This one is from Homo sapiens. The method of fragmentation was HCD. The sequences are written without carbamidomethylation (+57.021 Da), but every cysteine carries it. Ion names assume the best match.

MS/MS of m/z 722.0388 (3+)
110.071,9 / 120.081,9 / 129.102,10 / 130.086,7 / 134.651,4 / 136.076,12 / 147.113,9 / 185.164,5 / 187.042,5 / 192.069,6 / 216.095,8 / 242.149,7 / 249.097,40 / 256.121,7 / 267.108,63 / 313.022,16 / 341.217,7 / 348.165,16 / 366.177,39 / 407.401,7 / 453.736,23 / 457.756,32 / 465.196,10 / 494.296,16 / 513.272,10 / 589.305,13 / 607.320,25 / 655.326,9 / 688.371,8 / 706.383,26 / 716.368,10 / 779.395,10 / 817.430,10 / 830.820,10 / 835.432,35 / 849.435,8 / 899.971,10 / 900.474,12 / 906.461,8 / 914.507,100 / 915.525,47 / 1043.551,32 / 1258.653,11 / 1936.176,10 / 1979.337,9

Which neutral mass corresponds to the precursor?
Computed: 2163.095 Da. Method: (m/z − 1.00728) × 3.

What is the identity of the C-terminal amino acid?
Lysine [K].

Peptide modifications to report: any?
No, nothing to report.

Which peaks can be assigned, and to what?
147.113 is y1; 494.296 is y4; 914.507 is y8; 457.756 is y8^2+; 1043.551 is y9; 1258.653 is y11; 779.395 is y14^2+; 899.971 is y16^2+; 267.108 is b2; 366.177 is b3; 607.320 is b5; 706.383 is b6; 835.432 is b7; 906.461 is b8; 453.736 is b8^2+; 129.102 is y1-H2O; 130.086 is y1-NH3; 513.272 is y9-H2O^2+; 249.097 is b2-H2O; 348.165 is b3-H2O; 589.305 is b5-H2O; 688.371 is b6-H2O; 716.368 is precursor-NH3^3+; 242.149 is int. LQ; 341.217 is int. VLQ; 110.071 is immonium H; 120.081 is immonium F; 900.474 is y16^2+ iso1

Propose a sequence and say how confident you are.
EHVLQVEASQEPSHVFSLK [almost certain, 99%]

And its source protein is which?
Serine hydrolase-like protein (SERHL, Q9NQF3), residues 155 to 173; it is shared, with other genes numbering 1.